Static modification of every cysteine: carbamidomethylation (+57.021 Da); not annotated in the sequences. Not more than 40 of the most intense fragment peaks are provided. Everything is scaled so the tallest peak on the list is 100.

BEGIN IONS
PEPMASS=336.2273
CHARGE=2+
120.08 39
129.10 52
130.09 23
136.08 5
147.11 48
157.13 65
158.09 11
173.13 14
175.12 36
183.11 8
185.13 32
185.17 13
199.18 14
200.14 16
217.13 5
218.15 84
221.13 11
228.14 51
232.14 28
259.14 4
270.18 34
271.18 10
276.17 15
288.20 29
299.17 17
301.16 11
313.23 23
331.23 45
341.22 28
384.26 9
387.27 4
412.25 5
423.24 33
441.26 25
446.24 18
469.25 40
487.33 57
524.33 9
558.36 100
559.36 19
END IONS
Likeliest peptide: IAGVIAK (99%)
Modifications: none
Formula: C31H58N8O8
Calculated mass: 670.4378 Da
Matched intensity: 61%
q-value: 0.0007
Marked peaks:
  129.10 y1-H2O
  130.09 y1-NH3
  147.11 y1
  157.13 a2
  185.13 b2
  200.14 y2-H2O
  218.15 y2
  228.14 internal AGV
  270.18 internal GVI
  313.23 y3-H2O
  331.23 y3
  341.22 b4
  487.33 y5
  558.36 y6

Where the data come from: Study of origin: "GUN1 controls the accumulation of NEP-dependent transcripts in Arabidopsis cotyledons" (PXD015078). The biological source of the sample is Arabidopsis thaliana. The sample: strain: Col-0; genotype: wild type; material: seedlings (cotyledons); treatment: none (no lincomycin); time: 6 days after sowing; extract: soluble protein fraction. Protease for the digest: trypsin. Instrument | Q Exactive.